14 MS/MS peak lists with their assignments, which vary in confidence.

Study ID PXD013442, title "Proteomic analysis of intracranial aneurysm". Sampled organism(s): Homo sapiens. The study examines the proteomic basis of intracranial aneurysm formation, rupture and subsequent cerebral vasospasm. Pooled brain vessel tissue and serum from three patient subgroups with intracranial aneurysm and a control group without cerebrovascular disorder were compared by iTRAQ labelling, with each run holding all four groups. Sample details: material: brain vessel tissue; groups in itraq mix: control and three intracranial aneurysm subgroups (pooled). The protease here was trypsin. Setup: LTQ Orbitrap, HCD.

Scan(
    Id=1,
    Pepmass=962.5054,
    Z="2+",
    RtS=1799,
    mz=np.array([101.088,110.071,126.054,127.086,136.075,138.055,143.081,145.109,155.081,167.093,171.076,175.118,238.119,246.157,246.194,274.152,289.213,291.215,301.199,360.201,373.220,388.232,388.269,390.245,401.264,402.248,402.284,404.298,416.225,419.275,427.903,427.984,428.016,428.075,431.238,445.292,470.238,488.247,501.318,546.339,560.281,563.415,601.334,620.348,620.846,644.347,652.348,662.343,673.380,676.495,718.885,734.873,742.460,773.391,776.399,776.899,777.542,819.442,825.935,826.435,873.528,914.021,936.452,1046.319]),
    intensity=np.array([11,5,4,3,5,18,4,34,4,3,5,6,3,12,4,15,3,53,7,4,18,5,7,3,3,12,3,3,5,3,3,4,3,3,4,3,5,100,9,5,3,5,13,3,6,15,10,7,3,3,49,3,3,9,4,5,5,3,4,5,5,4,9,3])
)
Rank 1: [iTRAQ4plex]-EVDLK[iTRAQ4plex]DYED[Dehydrated]QQK[iTRAQ4plex] 0.85
Peak annotations: 291.215 y1+, 419.275 y2+, 644.347 y4+, 773.391 y5+, 936.452 y6+, 662.343 y8++, 718.885 y9++, 776.399 y10++, 825.935 y11++, 274.152 b1+, 373.220 b2+, 488.247 b3+, 601.334 b4+, 873.528 b5+, 401.264 y2-H2O+, 402.248 y2-NH3+, 470.238 b3-H2O+, 246.157 a1+, 388.232 K[iTRAQ4plex]D internal, 501.318 DLK[iTRAQ4plex] internal, 136.075 Imm-Y, 145.109 whole tag, 776.899 y10++ isotope, 826.435 y11++ isotope

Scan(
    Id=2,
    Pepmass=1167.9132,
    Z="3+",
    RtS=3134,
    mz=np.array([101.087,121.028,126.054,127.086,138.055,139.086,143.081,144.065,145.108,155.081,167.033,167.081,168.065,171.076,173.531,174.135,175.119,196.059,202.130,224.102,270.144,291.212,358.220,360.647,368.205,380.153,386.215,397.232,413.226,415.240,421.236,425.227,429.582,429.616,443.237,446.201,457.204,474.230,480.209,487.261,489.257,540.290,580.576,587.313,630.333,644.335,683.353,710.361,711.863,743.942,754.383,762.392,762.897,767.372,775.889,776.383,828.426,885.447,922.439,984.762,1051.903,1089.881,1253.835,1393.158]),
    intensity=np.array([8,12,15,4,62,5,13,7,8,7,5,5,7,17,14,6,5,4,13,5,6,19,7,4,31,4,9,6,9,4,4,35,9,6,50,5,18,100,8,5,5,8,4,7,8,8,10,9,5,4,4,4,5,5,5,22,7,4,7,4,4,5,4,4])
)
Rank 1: [iTRAQ4plex]-GPSGPP[Oxidation]GPDGNK[iTRAQ4plex]GEP[Oxidation]GVVGAVGTAGPSGPSGLP[Oxidation]GER 0.35
Peak annotations: 175.119 y1+, 474.230 y4+, 587.313 y5+, 644.335 y6+, 828.426 y8+, 885.447 y9+, 202.130 b1+, 386.215 b3+, 443.237 b4+, 540.290 b5+, 710.361 b7+, 922.439 b9+, 683.353 b12++, 711.863 b13++, 776.383 b14++, 457.204 y4-NH3+, 754.383 y17-H2O++, 368.205 b3-H2O+, 425.227 b4-H2O+, 767.372 b14-H2O++, 174.135 a1+, 358.220 a3+, 415.240 a4+, 127.086 GP-CO internal, 143.081 P[Oxidation]G-CO internal, 155.081 GP internal, 171.076 P[Oxidation]G internal, 270.144 P[Oxidation]GV internal, 480.209 PP[Oxidation]GPD internal, 145.108 whole tag

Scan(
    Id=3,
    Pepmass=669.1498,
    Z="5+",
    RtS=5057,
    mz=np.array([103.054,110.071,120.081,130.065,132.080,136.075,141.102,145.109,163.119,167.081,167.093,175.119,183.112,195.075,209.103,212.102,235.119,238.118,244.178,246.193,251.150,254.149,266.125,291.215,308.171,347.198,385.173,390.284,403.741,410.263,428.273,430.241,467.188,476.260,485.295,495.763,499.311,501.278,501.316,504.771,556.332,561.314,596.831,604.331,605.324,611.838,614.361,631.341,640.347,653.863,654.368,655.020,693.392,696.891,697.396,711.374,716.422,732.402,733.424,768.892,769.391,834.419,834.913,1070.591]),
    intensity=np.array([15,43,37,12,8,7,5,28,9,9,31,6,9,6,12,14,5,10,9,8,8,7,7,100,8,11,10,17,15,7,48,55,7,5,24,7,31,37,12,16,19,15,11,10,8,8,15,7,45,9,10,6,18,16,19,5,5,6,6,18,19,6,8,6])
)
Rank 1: [iTRAQ4plex]-VADALTNAVAHVDDMPNALSALSDLH[Carbamidomethyl]AHK[iTRAQ4plex] 0.55; else [iTRAQ4plex]-VADALTNAVAHVDDMPNALSALSDLHAH[Carbamidomethyl]K[iTRAQ4plex] 0.15
The fragments leave the site open.
Peak annotations (best match): 291.215 y1+, 428.273 y2+, 499.311 y3+, 693.392 y4+, 347.198 y4++, 403.741 y5++, 504.771 y7++, 561.314 y8++, 596.831 y9++, 640.347 y10++, 696.891 y11++, 732.402 y12++, 244.178 b1+, 430.241 b3+, 501.278 b4+, 614.361 b5+, 1070.591 b10+, 604.331 b11++, 653.863 b12++, 711.374 b13++, 768.892 b14++, 834.419 b15++, 410.263 y2-H2O+, 495.763 y7-H2O++, 631.341 y10-H2O++, 697.396 b6-H2O+, 209.103 AH internal, 212.102 PN internal, 266.125 H[Carbamidomethyl]A internal, 308.171 LH[Carbamidomethyl] internal, 467.188 HVDD internal, 110.071 Imm-H, 145.109 whole tag, 654.368 b12++ isotope, 769.391 b14++ isotope, 834.913 b15++ isotope

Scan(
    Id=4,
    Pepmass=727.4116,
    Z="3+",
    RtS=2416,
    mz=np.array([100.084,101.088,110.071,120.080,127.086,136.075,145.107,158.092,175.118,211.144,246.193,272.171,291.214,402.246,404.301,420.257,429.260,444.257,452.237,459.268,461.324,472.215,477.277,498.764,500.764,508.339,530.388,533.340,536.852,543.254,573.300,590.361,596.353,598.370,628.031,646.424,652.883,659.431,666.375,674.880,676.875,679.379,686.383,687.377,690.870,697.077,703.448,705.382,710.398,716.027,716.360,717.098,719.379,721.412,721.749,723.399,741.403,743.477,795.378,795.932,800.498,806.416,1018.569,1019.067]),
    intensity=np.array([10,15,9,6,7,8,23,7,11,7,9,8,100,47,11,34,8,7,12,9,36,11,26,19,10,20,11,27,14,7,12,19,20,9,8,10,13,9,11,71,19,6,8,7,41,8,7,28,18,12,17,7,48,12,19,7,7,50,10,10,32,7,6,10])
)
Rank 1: [iTRAQ4plex]-LK[iTRAQ4plex]EC[Carbamidomethyl]C[Carbamidomethyl]EK[iTRAQ4plex]PLLE[Carbamidomethyl]K[iTRAQ4plex] 0.55; else [iTRAQ4plex]-LK[iTRAQ4plex]EC[Carbamidomethyl]C[Carbamidomethyl]E[Carbamidomethyl]K[iTRAQ4plex]PLLEK[iTRAQ4plex] 0.15
The fragments leave the site open.
Peak annotations (best match): 291.214 y1+, 477.277 y2+, 590.361 y3+, 703.448 y4+, 800.498 y5+, 536.852 y6++, 530.388 b2+, 659.431 b3+, 690.870 b7++, 795.932 b9++, 459.268 y2-H2O+, 721.412 parent-H2O+++, 145.107 whole tag, 721.749 parent-H2O+++ isotope

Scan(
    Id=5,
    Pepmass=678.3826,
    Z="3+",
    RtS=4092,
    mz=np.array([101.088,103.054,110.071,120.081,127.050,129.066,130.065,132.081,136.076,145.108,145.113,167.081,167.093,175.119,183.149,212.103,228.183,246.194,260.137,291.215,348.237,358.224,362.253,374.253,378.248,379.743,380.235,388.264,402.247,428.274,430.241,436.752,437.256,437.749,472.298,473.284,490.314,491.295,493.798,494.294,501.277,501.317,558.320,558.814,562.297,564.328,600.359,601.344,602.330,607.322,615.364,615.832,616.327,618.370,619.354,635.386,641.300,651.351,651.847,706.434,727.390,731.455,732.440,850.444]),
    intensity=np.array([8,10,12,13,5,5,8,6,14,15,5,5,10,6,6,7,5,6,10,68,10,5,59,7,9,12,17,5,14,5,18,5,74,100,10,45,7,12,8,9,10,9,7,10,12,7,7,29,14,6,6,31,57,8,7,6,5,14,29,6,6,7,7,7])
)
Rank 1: [iTRAQ4plex]-N[Deamidated]K[iTRAQ4plex]LNDLEDALQQAK[iTRAQ4plex] 0.85; else [iTRAQ4plex]-NK[iTRAQ4plex]LNDLEDALQQAK[iTRAQ4plex] selected as M+1 0.10
The extra dalton could be deamidation or an isotope peak.
Peak annotations (best match): 291.215 y1+, 362.253 y2+, 490.314 y3+, 618.370 y4+, 731.455 y5+, 260.137 b1+, 380.235 b4++, 437.749 b5++, 494.294 b6++, 558.814 b7++, 616.327 b8++, 651.847 b9++, 472.298 y3-H2O+, 473.284 y3-NH3+, 600.359 y4-H2O+, 601.344 y4-NH3+, 607.322 b8-H2O++, 615.364 K[iTRAQ4plex]LND internal, 145.108 whole tag

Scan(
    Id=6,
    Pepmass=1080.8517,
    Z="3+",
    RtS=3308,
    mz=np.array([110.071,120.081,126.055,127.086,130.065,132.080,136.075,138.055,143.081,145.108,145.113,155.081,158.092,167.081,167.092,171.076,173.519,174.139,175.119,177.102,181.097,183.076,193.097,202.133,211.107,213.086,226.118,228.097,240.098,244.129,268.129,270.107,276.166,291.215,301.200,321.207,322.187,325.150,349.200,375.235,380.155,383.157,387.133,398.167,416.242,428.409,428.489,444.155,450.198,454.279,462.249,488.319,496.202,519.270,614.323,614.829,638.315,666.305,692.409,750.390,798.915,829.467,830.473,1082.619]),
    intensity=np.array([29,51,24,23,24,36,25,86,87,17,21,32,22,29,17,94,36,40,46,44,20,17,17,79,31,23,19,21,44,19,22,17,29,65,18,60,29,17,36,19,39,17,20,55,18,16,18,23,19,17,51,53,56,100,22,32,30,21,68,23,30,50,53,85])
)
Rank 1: [iTRAQ4plex]-GFP[Oxidation]GPP[Oxidation]GP[Oxidation]DGLP[Oxidation]GSM[Oxidation]GPP[Oxidation]GTPSVDHGFLVTR 0.15; else [iTRAQ4plex]-GFP[Oxidation]GP[Oxidation]P[Oxidation]GPDGLP[Oxidation]GSM[Oxidation]GPP[Oxidation]GTPSVDHGFLVTR 0.15; else [iTRAQ4plex]-GFP[Oxidation]GP[Oxidation]P[Oxidation]GP[Oxidation]DGLP[Oxidation]GSMGPP[Oxidation]GTPSVDHGFLVTR 0.05
The fragments leave the site open.
Peak annotations (best match): 175.119 y1+, 276.166 y2+, 375.235 y3+, 488.319 y4+, 692.409 y6+, 829.467 y7+, 614.323 y11++, 202.133 b1+, 349.200 b2+, 462.249 b3+, 519.270 b4+, 158.092 y1-NH3+, 174.139 a1+, 321.207 a2+, 268.129 P[Oxidation]GP internal, 325.150 GPP[Oxidation]G internal, 496.202 PP[Oxidation]GP[Oxidation]D internal, 110.071 Imm-H, 120.081 Imm-F, 145.108 whole tag, 614.829 y11++ isotope, 830.473 y7+ isotope

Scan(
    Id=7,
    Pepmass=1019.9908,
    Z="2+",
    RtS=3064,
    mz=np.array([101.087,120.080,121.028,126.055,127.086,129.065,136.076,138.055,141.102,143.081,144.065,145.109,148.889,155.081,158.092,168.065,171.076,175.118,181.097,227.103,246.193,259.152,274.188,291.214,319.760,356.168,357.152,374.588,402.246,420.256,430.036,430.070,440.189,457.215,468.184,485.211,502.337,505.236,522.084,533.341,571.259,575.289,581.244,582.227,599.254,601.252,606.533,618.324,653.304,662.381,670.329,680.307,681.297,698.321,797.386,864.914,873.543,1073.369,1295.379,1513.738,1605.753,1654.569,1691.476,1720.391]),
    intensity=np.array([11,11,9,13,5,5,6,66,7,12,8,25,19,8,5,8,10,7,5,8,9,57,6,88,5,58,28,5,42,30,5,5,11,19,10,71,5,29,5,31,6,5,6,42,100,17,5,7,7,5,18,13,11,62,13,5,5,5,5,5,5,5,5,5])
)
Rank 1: [iTRAQ4plex]-D[Dehydrated]NENVVNEYSSELEK[iTRAQ4plex] 0.80
Peak annotations: 291.214 y1+, 420.256 y2+, 533.341 y3+, 662.381 y4+, 356.168 b2+, 485.211 b3+, 599.254 b4+, 698.321 b5+, 797.386 b6+, 274.188 y1-NH3+, 402.246 y2-H2O+, 468.184 b3-NH3+, 581.244 b4-H2O+, 582.227 b4-NH3+, 680.307 b5-H2O+, 681.297 b5-NH3+, 457.215 a3+, 571.259 a4+, 670.329 a5+, 136.076 Imm-Y, 145.109 whole tag

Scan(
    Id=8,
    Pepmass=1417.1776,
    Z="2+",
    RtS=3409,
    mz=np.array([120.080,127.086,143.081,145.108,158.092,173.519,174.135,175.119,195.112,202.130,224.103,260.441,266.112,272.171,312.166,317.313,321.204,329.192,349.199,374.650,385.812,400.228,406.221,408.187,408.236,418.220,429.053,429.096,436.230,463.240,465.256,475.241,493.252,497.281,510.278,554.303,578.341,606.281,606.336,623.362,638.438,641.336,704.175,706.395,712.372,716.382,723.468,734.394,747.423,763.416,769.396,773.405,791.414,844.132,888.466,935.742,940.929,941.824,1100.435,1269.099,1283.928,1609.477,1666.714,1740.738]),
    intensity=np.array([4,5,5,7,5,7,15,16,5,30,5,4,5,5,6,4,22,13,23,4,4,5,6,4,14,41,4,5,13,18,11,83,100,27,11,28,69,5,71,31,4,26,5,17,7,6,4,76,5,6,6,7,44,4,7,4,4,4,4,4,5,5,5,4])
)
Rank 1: [iTRAQ4plex]-GFSGLQGPP[Oxidation]GPP[Oxidation]GSPGEQGPSGASGPAGPR 0.20; else [iTRAQ4plex]-GFSGLQGPP[Oxidation]GPPGSP[Oxidation]GEQGPSGASGPAGPR 0.20; else [iTRAQ4plex]-GFSGLQGPPGPP[Oxidation]GSP[Oxidation]GEQGPSGASGPAGPR 0.20
The fragments leave the site open.
Peak annotations (best match): 175.119 y1+, 272.171 y2+, 329.192 y3+, 400.228 y4+, 497.281 y5+, 554.303 y6+, 641.336 y7+, 712.372 y8+, 769.396 y9+, 202.130 b1+, 349.199 b2+, 436.230 b3+, 493.252 b4+, 606.336 b5+, 734.394 b6+, 791.414 b7+, 888.466 b8+, 158.092 y1-NH3+, 312.166 y3-NH3+, 418.220 b3-H2O+, 475.241 b4-H2O+, 716.382 b6-H2O+, 773.405 b7-H2O+, 174.135 a1+, 321.204 a2+, 408.236 a3+, 465.256 a4+, 578.341 a5+, 706.395 a6+, 763.416 a7+, 120.080 Imm-F, 145.108 whole tag

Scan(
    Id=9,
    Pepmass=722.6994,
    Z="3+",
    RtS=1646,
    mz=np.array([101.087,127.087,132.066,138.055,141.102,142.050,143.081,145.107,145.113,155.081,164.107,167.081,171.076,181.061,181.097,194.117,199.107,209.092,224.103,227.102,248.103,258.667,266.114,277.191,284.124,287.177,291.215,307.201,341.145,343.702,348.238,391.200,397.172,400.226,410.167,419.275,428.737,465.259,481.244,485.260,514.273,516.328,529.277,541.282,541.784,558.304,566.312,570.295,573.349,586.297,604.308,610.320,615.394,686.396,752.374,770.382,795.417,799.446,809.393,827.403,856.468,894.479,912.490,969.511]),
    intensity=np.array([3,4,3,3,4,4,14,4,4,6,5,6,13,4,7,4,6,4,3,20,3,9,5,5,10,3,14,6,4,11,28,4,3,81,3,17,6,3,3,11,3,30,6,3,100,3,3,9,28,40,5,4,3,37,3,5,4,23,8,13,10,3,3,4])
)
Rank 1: [iTRAQ4plex]-TGP[Oxidation]P[Oxidation]GPSGISGP[Oxidation]P[Oxidation]GP[Oxidation]P[Oxidation]GPAGK[iTRAQ4plex] 0.70
Peak annotations: 291.215 y1+, 348.238 y2+, 419.275 y3+, 516.328 y4+, 258.667 y4++, 573.349 y5+, 287.177 y5++, 686.396 y6+, 343.702 y6++, 799.446 y7+, 400.226 y7++, 856.468 y8+, 428.737 y8++, 969.511 y9+, 485.260 y9++, 541.784 y10++, 570.295 y11++, 529.277 b4+, 586.297 b5+, 770.382 b7+, 827.403 b8+, 752.374 b7-H2O+, 809.393 b8-H2O+, 558.304 a5+, 127.087 GP-CO internal, 143.081 GP[Oxidation]-CO internal, 155.081 GP internal, 171.076 GP[Oxidation] internal, 199.107 P[Oxidation]P[Oxidation]-CO internal, 227.102 P[Oxidation]P[Oxidation] internal, 284.124 GP[Oxidation]P[Oxidation] internal, 341.145 GP[Oxidation]P[Oxidation]G internal, 397.172 P[Oxidation]P[Oxidation]GP[Oxidation] internal

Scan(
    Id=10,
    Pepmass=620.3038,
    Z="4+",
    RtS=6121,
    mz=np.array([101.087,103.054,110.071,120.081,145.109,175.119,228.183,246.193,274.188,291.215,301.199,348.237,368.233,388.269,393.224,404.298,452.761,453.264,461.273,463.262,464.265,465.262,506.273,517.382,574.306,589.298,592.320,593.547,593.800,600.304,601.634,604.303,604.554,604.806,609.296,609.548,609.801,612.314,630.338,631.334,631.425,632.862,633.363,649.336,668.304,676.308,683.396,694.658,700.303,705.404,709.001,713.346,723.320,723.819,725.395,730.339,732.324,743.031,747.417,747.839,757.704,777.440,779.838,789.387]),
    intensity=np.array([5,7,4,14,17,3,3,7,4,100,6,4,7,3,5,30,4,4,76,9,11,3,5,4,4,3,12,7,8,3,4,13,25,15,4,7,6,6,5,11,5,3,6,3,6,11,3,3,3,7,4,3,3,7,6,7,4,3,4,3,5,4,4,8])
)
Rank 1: [iTRAQ4plex]-M[Oxidation]GPTELLIEMEDWK[iTRAQ4plex]GDK[iTRAQ4plex] + a calcium ion in place of two protons (+37.947 Da) (site open) 0.35; else [iTRAQ4plex]-MGP[Oxidation]TELLIEMEDWK[iTRAQ4plex]GDK[iTRAQ4plex] with a calcium ion in place of two protons (+37.947 Da) (unlocalised) 0.05
The fragments leave the site open.
Peak annotations (best match): 291.215 y1+, 463.262 y3+, 368.233 y4++, 461.273 y5++, 732.324 y9++, 601.634 y12+++, 676.308 b5+, 789.387 b6+, 274.188 y1-NH3+, 452.761 y5-NH3++, 723.320 y9-H2O++, 612.314 b5-CH4SO+, 725.395 b6-CH4SO+, 604.303 parent-CH4SO++++, 631.334 WK[iTRAQ4plex]GD internal, 145.109 whole tag, 453.264 y5-NH3++ isotope, 604.554 parent-CH4SO++++ isotope, 604.806 parent-CH4SO++++ 2nd isotope

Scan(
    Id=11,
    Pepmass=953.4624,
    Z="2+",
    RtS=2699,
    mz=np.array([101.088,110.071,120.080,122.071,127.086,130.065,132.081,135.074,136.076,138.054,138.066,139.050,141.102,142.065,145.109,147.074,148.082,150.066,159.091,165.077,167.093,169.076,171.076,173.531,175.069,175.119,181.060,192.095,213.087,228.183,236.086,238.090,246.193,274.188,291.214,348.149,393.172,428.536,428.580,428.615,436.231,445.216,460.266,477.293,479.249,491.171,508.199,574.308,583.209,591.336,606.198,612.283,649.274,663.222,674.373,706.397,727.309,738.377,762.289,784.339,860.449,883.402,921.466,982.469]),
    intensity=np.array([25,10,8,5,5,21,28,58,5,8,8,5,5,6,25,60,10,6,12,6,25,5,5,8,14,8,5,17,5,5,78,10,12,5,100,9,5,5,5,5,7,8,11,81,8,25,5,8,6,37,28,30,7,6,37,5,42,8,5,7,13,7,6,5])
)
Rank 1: [iTRAQ4plex]-H[Carbamidomethyl]GTDDGVVWM[Oxidation]NWK[iTRAQ4plex] 0.65
Peak annotations: 291.214 y1+, 477.293 y2+, 591.336 y3+, 738.377 y4+, 612.283 b4+, 727.309 b5+, 784.339 b6+, 883.402 b7+, 982.469 b8+, 274.188 y1-NH3+, 460.266 y2-NH3+, 574.308 y3-NH3+, 674.373 y4-CH4SO+, 860.449 y5-CH4SO+, 479.249 b3-H2O+, 921.466 parent-CH4SO++, 110.071 Imm-H, 159.091 Imm-W, 145.109 whole tag

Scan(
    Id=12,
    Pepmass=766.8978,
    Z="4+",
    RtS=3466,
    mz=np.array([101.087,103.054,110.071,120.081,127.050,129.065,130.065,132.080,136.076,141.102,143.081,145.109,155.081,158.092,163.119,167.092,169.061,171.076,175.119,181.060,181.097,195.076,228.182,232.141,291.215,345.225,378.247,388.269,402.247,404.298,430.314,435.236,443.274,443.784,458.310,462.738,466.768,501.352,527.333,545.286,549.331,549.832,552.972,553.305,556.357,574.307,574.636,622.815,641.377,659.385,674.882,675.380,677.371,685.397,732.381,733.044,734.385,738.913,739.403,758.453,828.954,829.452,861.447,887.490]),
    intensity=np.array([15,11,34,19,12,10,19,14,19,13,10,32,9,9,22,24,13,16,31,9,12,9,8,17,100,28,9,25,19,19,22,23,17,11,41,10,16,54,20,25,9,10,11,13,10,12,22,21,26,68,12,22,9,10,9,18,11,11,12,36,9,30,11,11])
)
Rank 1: [iTRAQ4plex]-SLLSNVEGDNAVPM[Oxidation]QHN[Deamidated]NRPTQPLK[iTRAQ4plex] 0.40; else [iTRAQ4plex]-SLLSNVEGDNAVPM[Oxidation]Q[Deamidated]HNNRPTQPLK[iTRAQ4plex] 0.30; else [iTRAQ4plex]-SLLSNVEGDNAVPM[Oxidation]QHNN[Deamidated]RPTQPLK[iTRAQ4plex] 0.10; else [iTRAQ4plex]-SLLSNVEGDNAVP[Oxidation]MQHNN[Deamidated]RPTQPLK[iTRAQ4plex] 0.05
The fragments leave the site open.
Peak annotations (best match): 291.215 y1+, 404.298 y2+, 501.352 y3+, 549.331 y8++, 675.380 y10++, 739.403 y11++, 861.447 y13++, 574.636 y13+++, 232.141 b1+, 345.225 b2+, 458.310 b3+, 659.385 b5+, 758.453 b6+, 887.490 b7+, 829.452 y13-CH4SO++, 527.333 b4-H2O+, 641.377 b5-H2O+, 430.314 a3+, 110.071 Imm-H, 145.109 whole tag, 549.832 y8++ isotope

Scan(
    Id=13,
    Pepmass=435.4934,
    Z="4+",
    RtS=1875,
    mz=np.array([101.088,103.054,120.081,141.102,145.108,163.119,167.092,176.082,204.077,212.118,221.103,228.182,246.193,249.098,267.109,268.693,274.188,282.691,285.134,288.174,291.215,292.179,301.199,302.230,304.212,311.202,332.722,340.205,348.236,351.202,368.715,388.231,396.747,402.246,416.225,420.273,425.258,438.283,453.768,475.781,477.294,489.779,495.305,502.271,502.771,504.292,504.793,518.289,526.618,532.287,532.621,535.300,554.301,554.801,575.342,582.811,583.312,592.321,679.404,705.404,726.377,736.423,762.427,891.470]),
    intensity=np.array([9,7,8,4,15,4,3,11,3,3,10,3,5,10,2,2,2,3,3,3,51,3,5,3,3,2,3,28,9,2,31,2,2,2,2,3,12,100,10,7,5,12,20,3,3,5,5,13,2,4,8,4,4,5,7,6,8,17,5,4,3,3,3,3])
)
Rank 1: [iTRAQ4plex]-FK[iTRAQ4plex]D[Carbamidomethyl]LGEEHFK[iTRAQ4plex] 0.30; else [iTRAQ4plex]-FK[iTRAQ4plex]DLGE[Carbamidomethyl]EHFK[iTRAQ4plex] 0.20; else [iTRAQ4plex]-FK[iTRAQ4plex]DLGEE[Carbamidomethyl]HFK[iTRAQ4plex] 0.20
The fragments leave the site open.
Peak annotations (best match): 291.215 y1+, 438.283 y2+, 575.342 y3+, 288.174 y3++, 502.271 y7++, 292.179 b1+, 282.691 b2++, 736.423 b3+, 368.715 b3++, 425.258 b4++, 453.768 b5++, 518.289 b6++, 582.811 b7++, 274.188 y1-NH3+, 420.273 y2-H2O+, 249.098 EH-H2O internal, 267.109 EH internal, 285.134 HF internal, 120.081 Imm-F, 145.108 whole tag, 502.771 y7++ isotope, 583.312 b7++ isotope

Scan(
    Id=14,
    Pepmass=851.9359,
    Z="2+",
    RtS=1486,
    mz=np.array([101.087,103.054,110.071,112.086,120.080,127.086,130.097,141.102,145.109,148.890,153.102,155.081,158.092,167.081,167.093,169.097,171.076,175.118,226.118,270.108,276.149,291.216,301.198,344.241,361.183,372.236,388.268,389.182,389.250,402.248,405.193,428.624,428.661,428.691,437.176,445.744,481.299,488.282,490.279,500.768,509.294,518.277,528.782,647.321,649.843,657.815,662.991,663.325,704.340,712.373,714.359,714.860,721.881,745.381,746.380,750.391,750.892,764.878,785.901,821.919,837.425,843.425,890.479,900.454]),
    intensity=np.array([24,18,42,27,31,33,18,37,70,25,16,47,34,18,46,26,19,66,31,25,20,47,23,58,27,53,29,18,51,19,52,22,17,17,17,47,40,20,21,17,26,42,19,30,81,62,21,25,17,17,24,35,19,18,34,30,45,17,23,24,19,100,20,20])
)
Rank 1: no peptide assigned